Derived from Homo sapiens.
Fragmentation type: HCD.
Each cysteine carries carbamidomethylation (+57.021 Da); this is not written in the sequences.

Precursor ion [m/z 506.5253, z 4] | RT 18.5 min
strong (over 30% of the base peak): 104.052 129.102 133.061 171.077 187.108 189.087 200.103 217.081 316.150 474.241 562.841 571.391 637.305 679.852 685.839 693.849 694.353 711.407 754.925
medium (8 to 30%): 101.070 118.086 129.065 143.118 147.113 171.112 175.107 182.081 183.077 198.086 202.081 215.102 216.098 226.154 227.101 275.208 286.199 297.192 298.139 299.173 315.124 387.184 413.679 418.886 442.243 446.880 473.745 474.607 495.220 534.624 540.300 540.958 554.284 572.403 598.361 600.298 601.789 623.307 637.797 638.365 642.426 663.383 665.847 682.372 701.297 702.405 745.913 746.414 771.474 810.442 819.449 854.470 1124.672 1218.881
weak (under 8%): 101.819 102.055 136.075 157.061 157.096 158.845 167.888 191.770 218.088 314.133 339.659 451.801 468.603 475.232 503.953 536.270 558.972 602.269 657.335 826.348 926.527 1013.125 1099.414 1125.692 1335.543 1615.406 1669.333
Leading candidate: TDVAQSPEAPKQEAPAKKK - 99%
Monoisotopic mass: 2022.0746 Da | Share of listed intensity explained: 42% | Bonds covered: 12 of 18 | Organism: Homo sapiens | Precursor neutral mass: 2022.072 Da | Order not fixed by the main ion series: T1-D2, P7-E8, P10-Q12, P15-K17
Peak annotations: 217.081: b2, 711.407: y13++, 754.925: y14++, 129.102: y1-H2O, 571.391: y5, 189.087: a2, 562.841: y10++, 316.150: b3, 474.607: y13+++, 854.470: y16++, 810.442: y15-NH3++, 1124.672: y10, 598.361: y11++, 275.208: y2, 286.199: y5++, 298.139: b3-H2O, 746.414: y14-NH3++, 297.192: int(APK), 101.070: imm(Q), 745.913: y14-H2O++, 147.113: y1, 387.184: b4, 642.426: y6, 771.474: y7, 702.405: y13-H2O++, 102.055: imm(E), 314.133: int(SPE)